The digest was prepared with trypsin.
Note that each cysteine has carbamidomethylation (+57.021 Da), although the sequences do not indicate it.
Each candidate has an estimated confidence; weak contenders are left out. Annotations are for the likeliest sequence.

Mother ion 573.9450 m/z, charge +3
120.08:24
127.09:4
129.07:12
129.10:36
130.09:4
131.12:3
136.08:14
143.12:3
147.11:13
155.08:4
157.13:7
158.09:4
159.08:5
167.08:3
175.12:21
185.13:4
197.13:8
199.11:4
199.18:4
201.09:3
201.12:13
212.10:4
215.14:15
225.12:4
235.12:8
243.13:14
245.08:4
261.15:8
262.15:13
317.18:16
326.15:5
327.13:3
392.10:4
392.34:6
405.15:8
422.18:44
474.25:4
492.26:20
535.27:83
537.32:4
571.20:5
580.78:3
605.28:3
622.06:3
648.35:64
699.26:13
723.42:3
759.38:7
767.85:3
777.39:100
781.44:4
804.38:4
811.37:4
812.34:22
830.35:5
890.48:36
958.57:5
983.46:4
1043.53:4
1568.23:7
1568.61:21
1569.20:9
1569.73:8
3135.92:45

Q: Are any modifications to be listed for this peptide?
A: None to report.

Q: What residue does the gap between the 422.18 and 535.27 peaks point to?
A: Between the peaks lies a gap of 113.09, matching leucine or isoleucine (L/I), for which the residue mass is 113.08.

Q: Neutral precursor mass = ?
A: 1718.813 Da [(m/z − 1.00728) × 3].

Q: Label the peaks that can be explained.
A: b2 129.07 | int(AL-28) 157.13 | a3 158.09 | int(GT) 159.08 | y1 175.12 | int(AL) 185.13 | int(IE-28) 215.14 | int(IE-18) 225.12 | int(IE) 243.13 | int(DE) 245.08 | y2 262.15 | y3-17 405.15 | y3 422.18 | y4 535.27 | y5 648.35 | b8-18 699.26 | y6-18 759.38 | y6 777.39 | b9-18 812.34 | b9 830.35 | y7 890.48

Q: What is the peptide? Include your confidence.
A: {"GAGTDEDALIEILCSR": 0.99}

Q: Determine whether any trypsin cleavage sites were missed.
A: Missed sites: 0.